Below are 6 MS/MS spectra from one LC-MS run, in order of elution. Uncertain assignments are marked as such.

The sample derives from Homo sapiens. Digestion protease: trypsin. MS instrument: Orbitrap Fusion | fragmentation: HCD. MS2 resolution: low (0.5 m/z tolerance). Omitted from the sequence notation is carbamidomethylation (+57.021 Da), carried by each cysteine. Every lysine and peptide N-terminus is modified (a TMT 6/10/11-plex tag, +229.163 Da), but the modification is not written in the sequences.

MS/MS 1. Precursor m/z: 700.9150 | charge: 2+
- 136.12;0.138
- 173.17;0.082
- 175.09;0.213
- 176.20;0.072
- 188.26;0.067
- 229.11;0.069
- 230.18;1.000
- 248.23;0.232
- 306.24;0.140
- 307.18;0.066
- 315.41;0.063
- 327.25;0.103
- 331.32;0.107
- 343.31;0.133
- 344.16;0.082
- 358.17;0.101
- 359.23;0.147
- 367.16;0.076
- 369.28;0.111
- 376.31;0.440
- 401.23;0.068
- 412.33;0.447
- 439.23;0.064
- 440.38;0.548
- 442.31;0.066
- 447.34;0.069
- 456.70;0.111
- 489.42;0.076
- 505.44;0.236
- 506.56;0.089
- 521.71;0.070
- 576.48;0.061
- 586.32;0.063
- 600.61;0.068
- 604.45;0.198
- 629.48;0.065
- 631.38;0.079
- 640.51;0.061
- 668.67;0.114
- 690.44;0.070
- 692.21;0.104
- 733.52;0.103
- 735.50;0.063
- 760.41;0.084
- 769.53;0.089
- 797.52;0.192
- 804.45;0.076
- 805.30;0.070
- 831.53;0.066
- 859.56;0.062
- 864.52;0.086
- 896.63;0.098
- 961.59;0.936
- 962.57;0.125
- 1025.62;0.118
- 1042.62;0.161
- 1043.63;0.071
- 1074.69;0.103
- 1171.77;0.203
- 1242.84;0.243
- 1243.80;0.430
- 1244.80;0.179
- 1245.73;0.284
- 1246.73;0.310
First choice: PLPMEVEK (very strong, 99%)
Chemical formula: C58[13C]8H111N11[15N]2O17S
Bond coverage: 7 of 7
Taxon: Homo sapiens
Fragment annotation:
y6: 961.59
b2: 440.38
a2: 412.33
y1: 376.31
y2: 505.44
y3: 604.45
b5: 797.52
y6 M+1: 962.57
b7: 1025.62
precursor-18(2+): 692.21
y7: 1074.69
y4: 733.52
b1: 327.25
b6: 896.63
a5: 769.53
y2 M+1: 506.56
y5: 864.52
a4: 640.51

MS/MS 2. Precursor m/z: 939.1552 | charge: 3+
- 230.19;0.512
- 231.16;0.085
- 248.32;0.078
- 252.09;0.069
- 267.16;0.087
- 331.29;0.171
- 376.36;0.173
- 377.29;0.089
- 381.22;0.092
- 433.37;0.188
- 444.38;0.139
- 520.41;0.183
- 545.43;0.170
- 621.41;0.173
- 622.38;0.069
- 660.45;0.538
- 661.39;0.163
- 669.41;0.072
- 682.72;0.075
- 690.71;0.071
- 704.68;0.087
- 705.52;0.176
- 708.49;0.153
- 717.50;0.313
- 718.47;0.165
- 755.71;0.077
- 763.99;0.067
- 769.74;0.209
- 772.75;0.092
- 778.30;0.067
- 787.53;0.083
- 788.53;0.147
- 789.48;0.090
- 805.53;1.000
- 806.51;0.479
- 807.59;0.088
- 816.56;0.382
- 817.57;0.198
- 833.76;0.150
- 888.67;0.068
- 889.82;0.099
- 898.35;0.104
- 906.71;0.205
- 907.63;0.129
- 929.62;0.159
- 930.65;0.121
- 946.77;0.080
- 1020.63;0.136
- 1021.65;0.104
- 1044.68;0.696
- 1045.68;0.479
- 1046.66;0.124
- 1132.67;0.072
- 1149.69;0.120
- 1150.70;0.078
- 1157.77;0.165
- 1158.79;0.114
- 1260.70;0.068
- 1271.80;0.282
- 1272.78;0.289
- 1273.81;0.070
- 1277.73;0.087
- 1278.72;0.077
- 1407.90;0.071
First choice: TLTDGVLDINHEQENTPSTSGK selected as M+1 (moderate, 75%); alternatively TLTDGVLDIN[Deamidated]HEQENTPSTSGK (very weak, 10%)
Taxon: Homo sapiens
Fragment annotation under the best match:
y6: 805.53
b8: 1044.68
b4: 660.45
b8 M+1: 1045.68
y6 M+1: 806.51
b6: 816.56
b5: 717.50
b10: 1271.80
b12(2+): 769.74
y7: 906.71
b6 M+1: 817.57
y2: 433.37
y3: 520.41
y1: 376.36
y4: 621.41
b1: 331.29
b3: 545.43
b5 M+1: 718.47
b9: 1157.77
b4 M+1: 661.39
b7: 929.62
y5: 708.49
b13(2+): 833.76
y6-17 or a6: 788.53
b2: 444.38
y8: 1020.63
y7 M+1: 907.63
b7 M+1: 930.65
y9: 1149.69
b9 M+1: 1158.79
b14(2+): 898.35
y8 M+1: 1021.65
y12(2+): 772.75
y10: 1277.73
y6-18: 787.53
y9 M+1: 1150.70
y10 M+1: 1278.72
y9-17: 1132.67
y4 M+1: 622.38
y10-17: 1260.70
y7-18: 888.67

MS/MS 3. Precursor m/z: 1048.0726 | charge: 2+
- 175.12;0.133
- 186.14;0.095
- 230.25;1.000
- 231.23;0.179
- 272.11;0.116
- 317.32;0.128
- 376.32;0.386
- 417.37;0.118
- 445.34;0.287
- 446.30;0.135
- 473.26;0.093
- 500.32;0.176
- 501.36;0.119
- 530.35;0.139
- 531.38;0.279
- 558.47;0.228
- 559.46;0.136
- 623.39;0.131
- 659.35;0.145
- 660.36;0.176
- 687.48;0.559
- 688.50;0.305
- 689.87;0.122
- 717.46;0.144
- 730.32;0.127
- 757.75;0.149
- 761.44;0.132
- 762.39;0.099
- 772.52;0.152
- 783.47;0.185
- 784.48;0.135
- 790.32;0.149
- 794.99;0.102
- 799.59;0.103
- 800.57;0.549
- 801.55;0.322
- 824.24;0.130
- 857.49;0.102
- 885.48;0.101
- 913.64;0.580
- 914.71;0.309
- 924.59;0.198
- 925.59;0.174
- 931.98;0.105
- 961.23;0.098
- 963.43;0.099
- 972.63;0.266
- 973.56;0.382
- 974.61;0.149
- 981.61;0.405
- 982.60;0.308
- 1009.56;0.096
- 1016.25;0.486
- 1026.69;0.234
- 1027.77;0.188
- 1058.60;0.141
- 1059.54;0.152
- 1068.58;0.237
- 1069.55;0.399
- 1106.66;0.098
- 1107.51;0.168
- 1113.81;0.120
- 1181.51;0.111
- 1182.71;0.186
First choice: SQLELLISPTCSCK selected as M+1 (very strong, 99%)
Chemical formula: C84[13C]8H158N20[15N]2O28S2
Bond coverage: 11 of 13
Taxon: Homo sapiens
Fragment annotation:
b6: 913.64
b4: 687.48
b5: 800.57
y6: 981.61
y1: 376.32
b5 M+1: 801.55
b6 M+1: 914.71
y6 M+1: 982.60
b4 M+1: 688.50
b2: 445.34
y7: 1068.58
b7: 1026.69
b3: 558.47
b7 M+1: 1027.77
y4: 783.47
a5: 772.52
a3: 530.35
y3: 623.39
b1: 317.32
b8: 1113.81
a2: 417.37

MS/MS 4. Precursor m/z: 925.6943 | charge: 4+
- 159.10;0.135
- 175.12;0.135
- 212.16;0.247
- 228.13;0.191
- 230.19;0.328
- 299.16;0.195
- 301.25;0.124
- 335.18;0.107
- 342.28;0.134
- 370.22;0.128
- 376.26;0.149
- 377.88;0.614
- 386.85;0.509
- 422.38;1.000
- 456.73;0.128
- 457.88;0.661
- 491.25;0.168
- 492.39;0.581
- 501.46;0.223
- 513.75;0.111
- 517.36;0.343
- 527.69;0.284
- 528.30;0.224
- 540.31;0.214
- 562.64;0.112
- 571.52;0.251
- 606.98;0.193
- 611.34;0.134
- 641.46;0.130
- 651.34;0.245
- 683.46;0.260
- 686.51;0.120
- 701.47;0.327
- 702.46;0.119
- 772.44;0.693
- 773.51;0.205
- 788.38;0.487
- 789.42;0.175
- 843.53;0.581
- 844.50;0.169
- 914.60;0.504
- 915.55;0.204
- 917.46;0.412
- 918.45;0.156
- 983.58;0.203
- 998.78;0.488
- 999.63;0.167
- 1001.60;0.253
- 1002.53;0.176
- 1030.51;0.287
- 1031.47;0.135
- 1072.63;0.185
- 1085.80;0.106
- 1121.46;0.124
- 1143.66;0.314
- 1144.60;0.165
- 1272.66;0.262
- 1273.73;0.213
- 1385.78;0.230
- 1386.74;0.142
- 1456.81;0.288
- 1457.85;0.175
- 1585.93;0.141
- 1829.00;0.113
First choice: ST[Formyl]APSAAASASASAAASSPAGGGAEALELLEHCGVCR (weak, 60%); alternatively S[Formyl]TAPSAAASASASAAASSPAGGGAEALELLEHCGVCR (very weak, 25%); alternatively STAPS[Formyl]AAASASASAAASSPAGGGAEALELLEHCGVCR (very weak, 5%)
Taxon: Homo sapiens
Fragment annotation under the best match:
b7(2+): 422.38
b6: 772.44
b8(2+): 457.88
b7: 843.53
b6(2+): 386.85
b8: 914.60
y19(2+): 998.78
y6: 788.38
y7: 917.46
b3: 517.36
b5: 701.47
y9: 1143.66
y12: 1456.81
y8: 1030.51
y10: 1272.66
b5-18: 683.46
b9: 1001.60
y5: 651.34
y11: 1385.78
b9(2+): 501.46
y10 M+1: 1273.73
b6 M+1: 773.51
b8 M+1: 915.55
b9-18: 983.58
b10: 1072.63
b9 M+1: 1002.53
y12 M+1: 1457.85
y6 M+1: 789.42
b7 M+1: 844.50
y4: 491.25
y9 M+1: 1144.60
y7 M+1: 918.45
y11 M+1: 1386.74
y13: 1585.93
y1: 175.12
y8 M+1: 1031.47
y22(2+): 1121.46
b5 M+1: 702.46
y2: 335.18
y21(2+) or y35(3+): 1085.80

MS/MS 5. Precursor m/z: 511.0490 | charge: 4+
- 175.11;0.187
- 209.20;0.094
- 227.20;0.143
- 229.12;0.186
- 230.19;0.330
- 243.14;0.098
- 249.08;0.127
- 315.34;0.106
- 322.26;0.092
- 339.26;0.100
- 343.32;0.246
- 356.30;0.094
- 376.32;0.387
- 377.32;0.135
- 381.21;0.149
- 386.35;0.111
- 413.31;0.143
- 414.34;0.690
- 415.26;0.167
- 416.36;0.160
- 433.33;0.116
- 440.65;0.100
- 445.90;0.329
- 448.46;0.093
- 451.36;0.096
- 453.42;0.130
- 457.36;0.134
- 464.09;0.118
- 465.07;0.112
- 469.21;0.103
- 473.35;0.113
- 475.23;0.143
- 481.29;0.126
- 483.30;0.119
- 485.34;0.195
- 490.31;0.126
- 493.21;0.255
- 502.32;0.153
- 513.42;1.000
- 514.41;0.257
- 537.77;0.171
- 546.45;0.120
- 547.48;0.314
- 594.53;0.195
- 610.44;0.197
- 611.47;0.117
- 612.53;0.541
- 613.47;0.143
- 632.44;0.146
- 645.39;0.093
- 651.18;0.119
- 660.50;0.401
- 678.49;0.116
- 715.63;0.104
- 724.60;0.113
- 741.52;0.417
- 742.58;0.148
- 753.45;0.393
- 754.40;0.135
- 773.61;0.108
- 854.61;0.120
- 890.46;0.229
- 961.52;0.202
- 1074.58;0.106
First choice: LAVVELLLAHGADPTHR (very strong, 99%)
Chemical formula: C89[13C]4H154N25[15N]O25
Bond coverage: 12 of 16
Fragment annotation:
b3: 513.42
b2: 414.34
b4: 612.53
b5: 741.52
y7: 753.45
y8(2+): 445.90
b3 M+1: 514.41
b1: 343.32
y8: 890.46
y9: 961.52
a3: 485.34
y11(2+) or b4-18: 594.53
y1: 175.11
b2 M+1: 415.26
b5 M+1: 742.58
y3: 413.31
b4 M+1: 613.47
y7 M+1: 754.40
y9(2+): 481.29
b6: 854.61
y12(2+): 651.18
a2: 386.35
a1: 315.34
y10: 1074.58
y13(2+): 715.63

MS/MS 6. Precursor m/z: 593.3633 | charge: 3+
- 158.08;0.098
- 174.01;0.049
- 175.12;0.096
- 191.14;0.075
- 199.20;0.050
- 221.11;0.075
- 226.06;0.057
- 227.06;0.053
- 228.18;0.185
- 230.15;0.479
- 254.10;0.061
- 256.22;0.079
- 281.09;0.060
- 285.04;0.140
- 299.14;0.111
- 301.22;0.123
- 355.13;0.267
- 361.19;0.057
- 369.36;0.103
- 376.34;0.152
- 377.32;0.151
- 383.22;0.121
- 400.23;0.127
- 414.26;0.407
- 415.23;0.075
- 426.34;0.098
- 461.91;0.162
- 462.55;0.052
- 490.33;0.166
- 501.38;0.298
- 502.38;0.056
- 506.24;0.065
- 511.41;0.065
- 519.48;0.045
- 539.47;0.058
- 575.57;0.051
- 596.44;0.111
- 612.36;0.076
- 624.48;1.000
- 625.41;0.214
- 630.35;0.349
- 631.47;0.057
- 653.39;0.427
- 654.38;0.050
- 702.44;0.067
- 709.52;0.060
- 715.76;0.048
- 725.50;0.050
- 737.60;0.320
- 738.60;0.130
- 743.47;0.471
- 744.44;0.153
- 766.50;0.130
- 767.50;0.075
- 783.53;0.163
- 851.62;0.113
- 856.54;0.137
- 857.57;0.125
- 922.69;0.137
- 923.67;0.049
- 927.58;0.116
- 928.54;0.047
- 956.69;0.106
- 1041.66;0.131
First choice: ALPILNALLETPQR (very strong, 99%)
Chemical formula: C78[13C]4H141N20[15N]O22
Bond coverage: 12 of 13
Taxon: Homo sapiens
Fragment annotation:
b4: 624.48
y6: 743.47
b2: 414.26
y5: 630.35
b5: 737.60
y4: 501.38
b4 M+1: 625.41
b7(2+): 461.91
y6 M+1: 744.44
y7: 856.54
b7: 922.69
y9: 1041.66
y3: 400.23
b1: 301.22
y3-17: 383.22
y8: 927.58
b6: 851.62
a4: 596.44
b5(2+): 369.36
y1-17: 158.08
b6(2+): 426.34
y1: 175.12
y5-18: 612.36
b2 M+1: 415.23
b3: 511.41
y5 M+1: 631.47
y4 M+1: 502.38
y6-18: 725.50
b7 M+1: 923.67
y8 M+1: 928.54